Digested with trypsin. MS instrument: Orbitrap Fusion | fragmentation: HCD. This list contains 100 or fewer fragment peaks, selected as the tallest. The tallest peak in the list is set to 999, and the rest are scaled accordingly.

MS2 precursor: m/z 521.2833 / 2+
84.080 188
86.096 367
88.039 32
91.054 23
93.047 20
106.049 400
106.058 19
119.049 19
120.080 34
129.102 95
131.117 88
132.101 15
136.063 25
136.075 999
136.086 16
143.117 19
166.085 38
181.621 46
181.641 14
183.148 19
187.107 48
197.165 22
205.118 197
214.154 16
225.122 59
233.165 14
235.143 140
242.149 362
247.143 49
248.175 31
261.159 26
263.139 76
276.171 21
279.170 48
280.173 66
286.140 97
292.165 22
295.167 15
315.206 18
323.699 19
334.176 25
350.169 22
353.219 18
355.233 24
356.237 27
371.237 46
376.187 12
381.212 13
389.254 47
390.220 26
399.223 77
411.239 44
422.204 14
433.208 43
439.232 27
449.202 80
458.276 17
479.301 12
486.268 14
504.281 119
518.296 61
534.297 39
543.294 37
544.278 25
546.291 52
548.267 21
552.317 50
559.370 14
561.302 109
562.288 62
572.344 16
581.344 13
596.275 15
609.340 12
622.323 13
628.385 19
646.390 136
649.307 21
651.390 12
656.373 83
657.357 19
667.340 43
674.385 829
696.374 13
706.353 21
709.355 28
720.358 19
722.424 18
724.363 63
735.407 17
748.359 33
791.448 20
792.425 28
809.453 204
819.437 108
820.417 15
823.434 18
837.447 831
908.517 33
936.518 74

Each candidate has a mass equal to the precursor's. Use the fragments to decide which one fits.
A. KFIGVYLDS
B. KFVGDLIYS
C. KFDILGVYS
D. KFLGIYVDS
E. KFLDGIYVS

Answer E: KFLDGIYVS.

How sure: very high
Annotated peaks: 106.049 is y_1, 205.118 is y_2, 276.171 is b_2, 389.254 is b_3, 504.281 is b_4, 561.302 is b_5, 674.385 is b_6, 837.447 is b_7, 936.518 is b_8, 88.039 is y_1-H2O, 187.107 is y_2-H2O, 350.169 is y_3-H2O, 486.268 is b_4-H2O, 543.294 is b_5-H2O, 544.278 is b_5-NH3, 656.373 is b_6-H2O, 657.357 is b_6-NH3, 819.437 is b_7-H2O, 820.417 is b_7-NH3, 248.175 is a_2, 646.390 is a_6, 809.453 is a_7, 908.517 is a_8, 233.165 is internal FL-CO, 235.143 is internal YV-CO, 261.159 is internal FL, 263.139 is internal YV, 286.140 is internal LDG, 334.176 is internal GIY, 376.187 is internal FLD, 399.223 is internal LDGI, 433.208 is internal FLDG, 449.202 is internal DGIY, 84.080 is imm K-NH3, 86.096 is imm L/I, 120.080 is imm F, 136.075 is imm Y